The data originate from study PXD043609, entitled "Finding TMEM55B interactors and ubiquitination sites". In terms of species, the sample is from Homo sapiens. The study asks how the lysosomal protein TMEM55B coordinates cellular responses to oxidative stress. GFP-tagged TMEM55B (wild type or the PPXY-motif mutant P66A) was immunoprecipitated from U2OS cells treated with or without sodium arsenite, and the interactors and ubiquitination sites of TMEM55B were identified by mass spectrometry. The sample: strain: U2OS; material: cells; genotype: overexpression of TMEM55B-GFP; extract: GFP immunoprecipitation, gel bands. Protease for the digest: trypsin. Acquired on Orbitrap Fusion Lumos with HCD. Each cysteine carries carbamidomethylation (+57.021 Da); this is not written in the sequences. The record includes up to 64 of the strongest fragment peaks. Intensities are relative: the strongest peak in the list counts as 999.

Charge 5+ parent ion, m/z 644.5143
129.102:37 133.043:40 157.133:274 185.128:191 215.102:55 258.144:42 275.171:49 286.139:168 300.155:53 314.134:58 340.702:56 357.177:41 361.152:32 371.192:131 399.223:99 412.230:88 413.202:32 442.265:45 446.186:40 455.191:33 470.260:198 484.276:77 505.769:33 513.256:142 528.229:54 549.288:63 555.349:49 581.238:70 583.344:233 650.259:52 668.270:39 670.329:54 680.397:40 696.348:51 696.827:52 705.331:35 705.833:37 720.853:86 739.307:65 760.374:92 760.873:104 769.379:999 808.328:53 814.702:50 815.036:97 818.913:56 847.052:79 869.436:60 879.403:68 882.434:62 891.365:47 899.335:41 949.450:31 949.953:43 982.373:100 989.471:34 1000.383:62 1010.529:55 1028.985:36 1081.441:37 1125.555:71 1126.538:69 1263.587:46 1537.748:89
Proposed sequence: AIVDALPPPCESACTVPTDVDKWFHHQK (very strong, 99%)
Formula: C143H216N38O43S2; Calculated mass: 3217.5325 Da; Precursor error: +0.8 ppm; Explained intensity: 78%; Backbone bonds with an ion: 18 of 27; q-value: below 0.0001; Organism: Homo sapiens; Residues the ladder does not order: A1-I2, V3-D4, P9-A13, D19-V20, W23-F24, Q27-K28
Fragment ions: y2 +QK 275.171; y3 +H 412.230; y4 +H 549.288; y6 +WF 882.434; y7 +K 1010.529; y7++ 505.769; y8 +D 1125.555; y10++ +DV 670.329; y11++ +T 720.853; y12 +P 1537.748; y12++ 769.379; y12+++ 513.256; y13++ +V 818.913; y14++ +T 869.436; y15++ +C 949.450; y20+++ 814.702; y21+++ +P 847.052; y22+++ +P 879.403; b2 +AI 185.128; b4 +VD 399.223; b5 +A 470.260; b6 +L 583.344; b7 +P 680.397; y1-H2O 129.102; y2-NH3 258.144; y12-H2O++ 760.374; y12-NH3++ 760.873; a2 157.133; a5 442.265; a6 555.349; int(VD) 215.102; int(VDA) 286.139; int(DAL) 300.155; int(PTD) 314.134; int(CTV) 361.152; int(VPTD) 413.202; int(PTDVD) 528.229; int(PPPCE) 581.238; int(PPPCES) 668.270; imm. C(cam) 133.043; y20+++ iso1 815.036; y15++ iso1 949.953